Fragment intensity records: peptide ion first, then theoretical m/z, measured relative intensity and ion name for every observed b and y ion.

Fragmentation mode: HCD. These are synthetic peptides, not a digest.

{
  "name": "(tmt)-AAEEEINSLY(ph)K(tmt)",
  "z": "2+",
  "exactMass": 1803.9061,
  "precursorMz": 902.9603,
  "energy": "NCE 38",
  "mz": [301.207, 372.244, 376.276, 501.287, 619.305, 630.330, 732.389, 759.372, 819.422, 872.456, 933.464, 986.499, 1046.548, 1073.531, 1186.615, 1429.645, 1504.713],
  "y": [72, 52, 100, 55, 36, 57, 26, 93, 28, 36, 21, 28, 16, 16, 9, 6, 4],
  "ann": ["b1", "b2", "y1", "b3", "y2", "b4", "y3", "b5", "y4", "b6", "y5", "b7", "y6", "b8", "b9", "b10", "y10"]
}

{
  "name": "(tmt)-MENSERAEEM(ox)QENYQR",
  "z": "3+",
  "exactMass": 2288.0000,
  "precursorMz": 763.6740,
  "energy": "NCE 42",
  "mz": [175.119, 303.178, 361.211, 466.241, 488.740, 490.253, 524.258, 580.284, 588.779, 604.296, 653.301, 691.328, 709.326, 726.818, 820.371, 837.385, 855.369, 912.391, 984.420],
  "y": [100, 16, 28, 21, 36, 38, 5, 53, 48, 31, 59, 38, 26, 9, 57, 45, 5, 7, 3],
  "ann": ["y1", "y2", "b1", "y3", "b6(2+)", "b2", "b7(2+)", "y4", "b8(2+)", "b3", "b9(2+)", "b4", "y5", "b10(2+)", "b5", "y6", "b12(2+)", "b13(2+)", "y7"]
}

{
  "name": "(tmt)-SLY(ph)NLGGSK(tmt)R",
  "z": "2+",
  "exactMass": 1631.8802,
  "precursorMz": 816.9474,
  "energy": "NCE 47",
  "mz": [175.119, 317.202, 367.230, 430.286, 532.377, 673.316, 676.430, 733.452, 787.359, 846.536, 957.464, 960.579, 1458.776],
  "y": [57, 100, 2, 51, 10, 13, 8, 18, 20, 9, 3, 8, 4],
  "ann": ["y1", "b1", "y5(2+)", "b2", "y2", "b3", "y4", "y5", "b4", "y6", "b6", "y7", "b9"]
}